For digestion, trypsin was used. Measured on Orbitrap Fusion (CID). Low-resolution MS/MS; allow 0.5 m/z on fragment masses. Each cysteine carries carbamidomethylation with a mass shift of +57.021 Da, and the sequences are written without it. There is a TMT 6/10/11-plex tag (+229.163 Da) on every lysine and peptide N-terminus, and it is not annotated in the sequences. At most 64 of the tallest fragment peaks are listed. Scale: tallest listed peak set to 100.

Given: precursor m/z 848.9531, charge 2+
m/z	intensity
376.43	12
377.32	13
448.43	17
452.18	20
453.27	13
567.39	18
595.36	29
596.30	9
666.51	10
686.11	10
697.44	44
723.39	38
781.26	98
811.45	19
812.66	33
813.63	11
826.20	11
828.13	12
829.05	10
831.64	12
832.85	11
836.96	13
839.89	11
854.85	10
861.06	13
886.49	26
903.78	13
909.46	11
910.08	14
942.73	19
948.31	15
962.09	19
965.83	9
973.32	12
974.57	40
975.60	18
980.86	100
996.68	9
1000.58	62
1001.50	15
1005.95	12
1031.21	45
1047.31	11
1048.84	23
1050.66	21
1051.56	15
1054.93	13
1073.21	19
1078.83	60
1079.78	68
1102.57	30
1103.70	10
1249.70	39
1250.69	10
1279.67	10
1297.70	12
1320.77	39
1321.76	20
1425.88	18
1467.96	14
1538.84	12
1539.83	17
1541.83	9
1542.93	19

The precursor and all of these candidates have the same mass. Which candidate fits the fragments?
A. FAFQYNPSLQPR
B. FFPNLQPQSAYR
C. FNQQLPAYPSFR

FAFQYNPSLQPR (A). Match counts for b and y ions: 14 for A, 4 for B and 4 for C.

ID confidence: 0.99
Peak annotations: b1 (377.32); b2 (448.43); a3 (567.39); b3 (595.36); b3 isotope (596.30); y6 (697.44); b4 (723.39); y7 (811.45); precursor-H2O++ (839.89); b5 (886.49); y8 (974.57); y8 isotope (975.60); b6 (1000.58); b6 isotope (1001.50); y9 (1102.57); y9 isotope (1103.70); y10 (1249.70); y10 isotope (1250.69); b9-H2O (1279.67); b9 (1297.70); y11 (1320.77); y11 isotope (1321.76); b10 (1425.88)